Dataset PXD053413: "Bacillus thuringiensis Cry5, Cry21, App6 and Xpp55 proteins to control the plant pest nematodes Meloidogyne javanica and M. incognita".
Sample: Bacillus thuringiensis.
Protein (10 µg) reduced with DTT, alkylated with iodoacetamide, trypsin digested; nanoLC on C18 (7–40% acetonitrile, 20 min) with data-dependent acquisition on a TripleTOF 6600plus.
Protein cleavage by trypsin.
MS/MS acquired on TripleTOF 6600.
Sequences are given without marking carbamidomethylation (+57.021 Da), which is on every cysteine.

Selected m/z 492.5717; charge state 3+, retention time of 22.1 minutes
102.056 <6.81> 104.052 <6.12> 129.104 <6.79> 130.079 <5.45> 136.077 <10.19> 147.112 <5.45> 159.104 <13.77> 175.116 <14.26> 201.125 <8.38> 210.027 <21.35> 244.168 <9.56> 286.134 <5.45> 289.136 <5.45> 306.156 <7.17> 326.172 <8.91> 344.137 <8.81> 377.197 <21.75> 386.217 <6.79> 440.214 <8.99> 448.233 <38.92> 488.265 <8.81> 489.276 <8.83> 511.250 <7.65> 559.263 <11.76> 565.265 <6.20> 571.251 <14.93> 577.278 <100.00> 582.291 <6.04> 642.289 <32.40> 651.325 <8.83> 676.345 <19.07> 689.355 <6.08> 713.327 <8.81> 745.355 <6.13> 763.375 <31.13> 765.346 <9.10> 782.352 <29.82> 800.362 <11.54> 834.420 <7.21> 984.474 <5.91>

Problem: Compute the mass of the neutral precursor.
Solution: 1474.693 Da, the result of (m/z minus 1.00728) times 3.

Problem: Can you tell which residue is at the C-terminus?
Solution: Arginine (R)

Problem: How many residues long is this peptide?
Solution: It contains 14 residues.

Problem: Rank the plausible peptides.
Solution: MPDLNAASVEAAMR [0.99]

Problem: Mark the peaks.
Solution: 102.056 -> imm. E, 104.052 -> imm. M, 175.116 -> y1+, 289.136 -> y2-NH3+, 306.156 -> y2+, 326.172 -> internal PDL, 377.197 -> y3+, 440.214 -> internal PDLN, 448.233 -> y4+, 511.250 -> internal PDLNA, 559.263 -> y5-H2O+, 571.251 -> b5+, 577.278 -> y5+, 582.291 -> internal PDLNAA, 642.289 -> b6+, 676.345 -> y6+, 713.327 -> b7+, 745.355 -> y7-H2O+, 763.375 -> y7+, 782.352 -> b8-H2O+, 800.362 -> b8+, 834.420 -> y8+